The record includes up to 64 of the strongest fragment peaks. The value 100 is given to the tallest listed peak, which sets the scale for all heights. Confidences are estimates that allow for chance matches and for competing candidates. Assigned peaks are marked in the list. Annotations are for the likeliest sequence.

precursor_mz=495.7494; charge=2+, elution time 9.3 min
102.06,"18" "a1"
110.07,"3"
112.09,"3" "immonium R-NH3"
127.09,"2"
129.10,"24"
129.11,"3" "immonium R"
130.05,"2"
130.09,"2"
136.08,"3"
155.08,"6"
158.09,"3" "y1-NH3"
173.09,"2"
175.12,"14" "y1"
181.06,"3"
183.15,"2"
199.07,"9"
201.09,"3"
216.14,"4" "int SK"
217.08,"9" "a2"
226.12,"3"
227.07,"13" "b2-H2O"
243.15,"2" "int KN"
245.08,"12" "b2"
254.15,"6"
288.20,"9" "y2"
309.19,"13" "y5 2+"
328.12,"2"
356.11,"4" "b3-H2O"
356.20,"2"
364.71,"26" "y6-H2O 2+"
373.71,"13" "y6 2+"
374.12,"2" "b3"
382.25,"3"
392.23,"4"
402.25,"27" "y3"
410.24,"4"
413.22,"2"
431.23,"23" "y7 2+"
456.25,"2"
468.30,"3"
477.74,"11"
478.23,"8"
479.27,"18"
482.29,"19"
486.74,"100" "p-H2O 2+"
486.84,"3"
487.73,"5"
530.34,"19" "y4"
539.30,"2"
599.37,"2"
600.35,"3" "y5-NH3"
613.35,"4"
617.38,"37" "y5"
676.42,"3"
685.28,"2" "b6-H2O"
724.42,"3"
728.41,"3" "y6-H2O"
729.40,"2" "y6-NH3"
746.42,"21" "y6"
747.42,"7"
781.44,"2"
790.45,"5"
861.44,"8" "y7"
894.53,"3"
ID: EDESKNLR, probability 99%
Mods: none | Elemental formula: C39H67N13O17 | Theoretical neutral mass: 989.4778 Da | Mass error: +6.5 ppm | Explained intensity: 68% | Bonds covered: 7 of 7 | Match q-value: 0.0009 | Protein: Heterodisulfide reductase subunit A (SAMN02745219_00967, A0A1M6DM15) | Position in protein: 318-325 | Stretches of unproven order: none

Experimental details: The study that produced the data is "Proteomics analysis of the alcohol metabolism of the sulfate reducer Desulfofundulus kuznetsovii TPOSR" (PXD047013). The sample originates from Desulfofundulus sp. TPOSR. Recorded for this sample: strain: TPOSR (DSM 110707); genome: GCF_011393055.1; material: cells; treatment: methanol (20 mM) as electron donor; time: mid-exponential phase. The peptides result from digestion with trypsin. Setup: Orbitrap Exploris 480, HCD.